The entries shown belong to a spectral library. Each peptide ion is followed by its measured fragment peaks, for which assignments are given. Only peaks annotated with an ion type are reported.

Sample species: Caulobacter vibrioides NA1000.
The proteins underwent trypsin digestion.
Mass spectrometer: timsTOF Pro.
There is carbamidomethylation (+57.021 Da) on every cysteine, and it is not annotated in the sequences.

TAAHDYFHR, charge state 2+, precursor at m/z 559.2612
1) 244.128 (19) b3
2) 295.149 (13) y2-NH3
3) 312.181 (15) y2
4) 324.131 (26) internal-AHD
5) 381.190 (15) b4
6) 437.700 (220) y6^2+
7) 459.243 (41) y3
8) 478.211 (16) b5-H2O
9) 496.211 (30) b5
10) 508.738 (78) y8^2+
11) 550.256 (40) precursor-H2O^2+
12) 605.283 (16) y4-NH3
13) 622.307 (188) y4
14) 737.338 (284) y5
15) 806.350 (29) b7
16) 874.393 (243) y6
17) 945.428 (334) y7
18) 1117.517 (1000) precursor
Estimated confidence: 99%

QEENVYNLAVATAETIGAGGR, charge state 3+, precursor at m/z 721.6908
1) 230.116 (80) a2
2) 289.161 (99) y3
3) 360.201 (250) y4
4) 369.137 (63) b3-H2O
5) 373.136 (77) internal-EEN
6) 417.221 (622) y5
7) 493.252 (74) y11-H2O^2+
8) 502.258 (59) y11^2+
9) 530.306 (347) y6
10) 582.257 (107) b5-H2O
11) 583.240 (82) b5-NH3
12) 600.264 (242) b5
13) 631.352 (204) y7
14) 742.382 (116) y8-H2O
15) 760.395 (550) y8
16) 763.325 (102) b6
17) 831.433 (955) y9
18) 859.349 (260) b7-H2O
19) 860.350 (282) b7-NH3
20) 877.367 (371) b7
21) 932.482 (720) y10
22) 990.452 (100) b8
23) 1003.520 (646) y11
24) 1043.468 (169) b9-H2O
25) 1044.469 (325) b9-NH3
26) 1061.487 (1000) b9
27) 1102.586 (363) y12
28) 1332.649 (234) b12
Estimated confidence: 99%

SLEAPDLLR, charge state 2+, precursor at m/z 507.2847
1) 243.131 (29) internal-LE
2) 307.185 (19) y5^2+
3) 330.166 (141) b3
4) 401.202 (104) b4
5) 401.287 (145) y3
6) 498.261 (23) b5
7) 499.293 (22) y4-NH3
8) 516.311 (242) y4
9) 613.365 (1000) y5
10) 684.400 (388) y6
11) 795.428 (214) y7-H2O
12) 813.446 (754) y7
13) 926.540 (18) y8
Estimated confidence: 99%